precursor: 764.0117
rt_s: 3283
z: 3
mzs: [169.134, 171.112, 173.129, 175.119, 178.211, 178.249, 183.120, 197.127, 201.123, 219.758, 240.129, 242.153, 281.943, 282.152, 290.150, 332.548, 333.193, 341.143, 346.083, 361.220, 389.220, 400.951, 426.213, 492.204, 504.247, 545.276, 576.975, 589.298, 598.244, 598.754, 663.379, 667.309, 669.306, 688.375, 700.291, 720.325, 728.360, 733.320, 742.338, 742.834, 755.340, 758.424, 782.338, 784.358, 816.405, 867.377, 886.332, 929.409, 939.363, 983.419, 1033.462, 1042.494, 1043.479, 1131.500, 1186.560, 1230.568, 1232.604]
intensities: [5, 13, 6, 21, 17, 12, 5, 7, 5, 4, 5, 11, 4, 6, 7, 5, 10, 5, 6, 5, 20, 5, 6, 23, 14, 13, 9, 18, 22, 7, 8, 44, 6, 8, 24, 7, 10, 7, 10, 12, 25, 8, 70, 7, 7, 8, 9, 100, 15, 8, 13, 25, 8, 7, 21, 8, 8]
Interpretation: VAAFAEVDDDAGSLFDYDVDR
Estimated confidence: confident, 99%
Molecular formula: C100H144N24O38 | Calculated mass: 2289.0073 Da | Matched intensity: 51% | Residues whose order the peaks leave open: V1-A2, A5-E6, G12-S13, D18-V19
Ion assignments:
175.119 → y1
290.150 → y2
504.247 → y4
667.309 → y5
782.338 → y6
929.409 → y7
1042.494 → y8
1186.560 → y10
171.112 → b2
242.153 → b3
389.220 → b4
589.298 → b6
688.375 → b7
1033.462 → b10
173.129 → int(SL-28)
201.123 → int(SL)

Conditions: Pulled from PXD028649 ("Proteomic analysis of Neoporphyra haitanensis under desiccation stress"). Sample source (organism): Pyropia haitanensis. Freeze-dried thalli lysed in SDT buffer, acetone-precipitated, trypsin-digested, desalted; peptides fractionated and analysed by nano-LC (Easy-nLC 1200, PepMap C18) MS/MS on an Orbitrap Fusion Lumos; label-free quantification. Sample conditions: material: thalli; treatment: hydrated (control). Proteins were cut into peptides with trypsin. Precursors were fragmented using HCD; instrument: Orbitrap Fusion Lumos.